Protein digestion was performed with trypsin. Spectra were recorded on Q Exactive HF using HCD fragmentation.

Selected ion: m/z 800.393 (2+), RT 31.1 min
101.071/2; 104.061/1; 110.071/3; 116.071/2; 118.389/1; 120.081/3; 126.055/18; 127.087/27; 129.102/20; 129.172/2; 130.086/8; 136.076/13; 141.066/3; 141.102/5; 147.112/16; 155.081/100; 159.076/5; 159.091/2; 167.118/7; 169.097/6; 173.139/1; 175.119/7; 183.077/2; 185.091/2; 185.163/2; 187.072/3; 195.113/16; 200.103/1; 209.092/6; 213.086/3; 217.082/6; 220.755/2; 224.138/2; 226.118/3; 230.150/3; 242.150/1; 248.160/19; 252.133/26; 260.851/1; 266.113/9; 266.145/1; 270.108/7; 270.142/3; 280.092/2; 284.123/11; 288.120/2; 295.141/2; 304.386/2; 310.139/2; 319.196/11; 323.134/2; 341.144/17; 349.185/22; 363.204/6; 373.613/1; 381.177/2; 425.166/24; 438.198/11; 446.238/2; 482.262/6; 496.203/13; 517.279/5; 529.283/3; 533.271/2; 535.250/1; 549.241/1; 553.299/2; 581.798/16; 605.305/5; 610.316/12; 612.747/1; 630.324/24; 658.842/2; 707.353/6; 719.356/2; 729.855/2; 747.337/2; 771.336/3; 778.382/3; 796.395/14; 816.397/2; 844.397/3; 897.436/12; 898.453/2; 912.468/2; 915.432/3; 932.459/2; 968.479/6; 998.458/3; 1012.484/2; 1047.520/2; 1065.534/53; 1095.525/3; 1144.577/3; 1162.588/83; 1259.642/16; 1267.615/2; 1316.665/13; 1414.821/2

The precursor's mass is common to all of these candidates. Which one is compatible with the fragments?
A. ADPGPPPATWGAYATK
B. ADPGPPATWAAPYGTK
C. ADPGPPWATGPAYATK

Answer: A (ADPGPPPATWGAYATK). Matched b and y ions by option: 23 for A, 16 for B and 19 for C.

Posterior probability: 99%
Annotated peaks: [(147.112, "y1"), (248.160, "y2"), (319.196, "y3"), (482.262, "y4"), (553.299, "y5"), (610.316, "y6"), (796.395, "y7"), (897.436, "y8"), (968.479, "y9"), (1065.534, "y10"), (533.271, "y10^2+"), (1162.588, "y11"), (581.798, "y11^2+"), (1259.642, "y12"), (630.324, "y12^2+"), (1316.665, "y13"), (658.842, "y13^2+"), (707.353, "y14^2+"), (187.072, "b2"), (284.123, "b3"), (341.144, "b4"), (438.198, "b5"), (535.250, "b6"), (129.102, "y1-H2O"), (130.086, "y1-NH3"), (230.150, "y2-H2O"), (778.382, "y7-H2O"), (1047.520, "y10-H2O"), (1144.577, "y11-H2O"), (266.113, "b3-H2O"), (323.134, "b4-H2O"), (159.076, "a2"), (127.087, "internal PG-CO"), (141.102, "internal PA-CO"), (155.081, "internal PG"), (167.118, "internal PP-CO"), (169.097, "internal PA"), (185.091, "internal DP-CO"), (195.113, "internal PP"), (213.086, "internal DP"), (252.133, "internal PGP"), (270.108, "internal DPG"), (270.142, "internal PAT"), (349.185, "internal PGPP"), (363.204, "internal PPPA"), (446.238, "internal PGPPP"), (517.279, "internal PGPPPA"), (136.076, "immonium Y"), (159.091, "immonium W")]